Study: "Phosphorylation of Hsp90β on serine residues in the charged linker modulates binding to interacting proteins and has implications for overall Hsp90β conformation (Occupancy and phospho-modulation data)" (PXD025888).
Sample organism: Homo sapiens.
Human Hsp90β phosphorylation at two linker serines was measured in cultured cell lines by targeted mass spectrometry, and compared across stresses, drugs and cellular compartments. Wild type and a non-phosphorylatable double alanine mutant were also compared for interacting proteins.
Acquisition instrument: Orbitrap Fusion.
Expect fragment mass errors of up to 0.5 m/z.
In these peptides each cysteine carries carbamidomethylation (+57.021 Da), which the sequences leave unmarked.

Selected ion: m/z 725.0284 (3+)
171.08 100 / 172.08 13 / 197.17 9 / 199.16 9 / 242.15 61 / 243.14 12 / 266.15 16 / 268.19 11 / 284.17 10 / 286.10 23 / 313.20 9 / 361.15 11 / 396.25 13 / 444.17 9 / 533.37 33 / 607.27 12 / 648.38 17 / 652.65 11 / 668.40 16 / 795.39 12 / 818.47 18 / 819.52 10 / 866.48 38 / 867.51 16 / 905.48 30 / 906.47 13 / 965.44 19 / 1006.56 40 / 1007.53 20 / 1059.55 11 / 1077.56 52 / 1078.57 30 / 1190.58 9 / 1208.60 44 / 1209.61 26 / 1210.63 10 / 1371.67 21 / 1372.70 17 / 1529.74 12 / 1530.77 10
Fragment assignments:
ion	m/z
y2	268.19
y3	396.25
y4	533.37
y5	648.38
y7	818.47
y8	905.48
y9	1006.56
y10	1077.56
y11	1208.60
y12	1371.67
y14	1529.74
y19³⁺	668.40
b2	171.08
b3	242.15
b10	965.44
y10-H2O	1059.55
y11-H2O	1190.58
a4	313.20
y7 iso1	819.52
y8 iso1	906.47
y9 iso1	1007.53
y10 iso1	1078.57
y11 iso1	1209.61
y12 iso1	1372.70
y14 iso1	1530.77
Putative peptide: AVAVDSTGTYMATSGLDHQLK(+8.01) - 99%
PTMs: a heavy SILAC label on K21
Elemental formula: C86[13C]6H149N23[15N]2O33S
Monoisotopic mass: 2172.0612 Da
Share of listed intensity explained: 75%
Bonds covered: 13 of 20
Taxon: Homo sapiens
Neutral mass: 2172.063 Da
Order taken from the database: A1-V2, V4-T7, G8-T9, G15-L16, L20-K21